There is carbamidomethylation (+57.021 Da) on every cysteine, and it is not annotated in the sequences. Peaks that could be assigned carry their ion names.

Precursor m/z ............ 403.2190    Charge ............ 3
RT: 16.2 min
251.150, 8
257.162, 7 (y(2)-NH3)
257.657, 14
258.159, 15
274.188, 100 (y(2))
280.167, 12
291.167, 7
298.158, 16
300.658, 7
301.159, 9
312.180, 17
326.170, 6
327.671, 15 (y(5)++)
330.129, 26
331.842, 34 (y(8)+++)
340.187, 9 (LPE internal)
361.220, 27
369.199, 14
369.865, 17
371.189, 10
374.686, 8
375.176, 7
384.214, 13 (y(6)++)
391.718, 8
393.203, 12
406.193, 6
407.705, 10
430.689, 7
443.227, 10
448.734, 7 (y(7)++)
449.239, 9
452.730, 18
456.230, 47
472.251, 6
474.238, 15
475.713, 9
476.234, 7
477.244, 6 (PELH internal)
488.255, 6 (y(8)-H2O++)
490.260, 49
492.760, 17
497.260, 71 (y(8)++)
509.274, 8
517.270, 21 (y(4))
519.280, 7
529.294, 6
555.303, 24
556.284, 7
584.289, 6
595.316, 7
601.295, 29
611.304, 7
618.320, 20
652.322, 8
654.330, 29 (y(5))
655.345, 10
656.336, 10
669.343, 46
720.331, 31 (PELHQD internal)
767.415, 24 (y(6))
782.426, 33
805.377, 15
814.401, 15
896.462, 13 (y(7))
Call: TLPELHQDVR
Reliability: 99%
Elemental formula: C52H86N16O17
Matched intensity: 35%
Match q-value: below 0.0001
Protein match: JmjC domain-containing protein (MXAN_3626, Q1D6B0)
Location: 118-127
Measured neutral mass: 1206.635 Da
Another precursor seems to contribute: VDDVLNVSGHR/3 at m/z 404.21, with 312.180 y(2) | 330.129 b(3) | 369.199 y(3) | 456.230 y(4) | 555.303 y(5) | 669.343 y(6) | 782.426 y(7)

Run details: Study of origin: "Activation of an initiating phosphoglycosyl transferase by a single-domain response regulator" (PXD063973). In terms of species, the sample is from Myxococcus xanthus DK 1622. Experimental condition: strain: DK1622 background; material: cells. Proteins were subjected to digestion with trypsin. Acquisition: HCD on Orbitrap Exploris 480.